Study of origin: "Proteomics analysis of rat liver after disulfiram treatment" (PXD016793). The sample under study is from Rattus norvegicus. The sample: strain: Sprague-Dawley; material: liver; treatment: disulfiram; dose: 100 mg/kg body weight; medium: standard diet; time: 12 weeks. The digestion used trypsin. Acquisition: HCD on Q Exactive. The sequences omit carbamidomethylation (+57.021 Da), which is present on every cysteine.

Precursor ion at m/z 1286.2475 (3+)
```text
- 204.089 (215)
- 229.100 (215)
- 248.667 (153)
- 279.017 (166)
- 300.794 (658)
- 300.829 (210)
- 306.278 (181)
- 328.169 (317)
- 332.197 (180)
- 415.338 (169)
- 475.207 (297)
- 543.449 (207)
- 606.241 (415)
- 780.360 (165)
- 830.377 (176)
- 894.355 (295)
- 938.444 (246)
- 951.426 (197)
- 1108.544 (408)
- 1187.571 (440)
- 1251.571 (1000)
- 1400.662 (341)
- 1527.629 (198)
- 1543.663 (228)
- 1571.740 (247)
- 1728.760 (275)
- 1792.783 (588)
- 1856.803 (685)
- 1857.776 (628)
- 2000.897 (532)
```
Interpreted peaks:
y8 894.36
y11 +PLF 1251.57
y16 1856.80
b3 +AFI 332.20
b9 938.44
b11 +GI 1108.54
b13 +YE 1400.66
b18^2+ 951.43
b19 +V 2000.90
y11-CH4SO 1187.57
int. VPM 328.17
int. PMVM[+15.9949]M 606.24
Peptide matches:
1. AFITHSGSHGIYEGICNGVPMVM[+15.9949]MPLFGDQM[+15.9949]DNAK: 0.25
2. AFITHSGSHGIYEGICNGVPMVMM[+15.9949]PLFGDQM[+15.9949]DNAK: 0.25
3. AFITHSGSHGIYEGICNGVPM[+15.9949]VMMPLFGDQM[+15.9949]DNAK: 0.05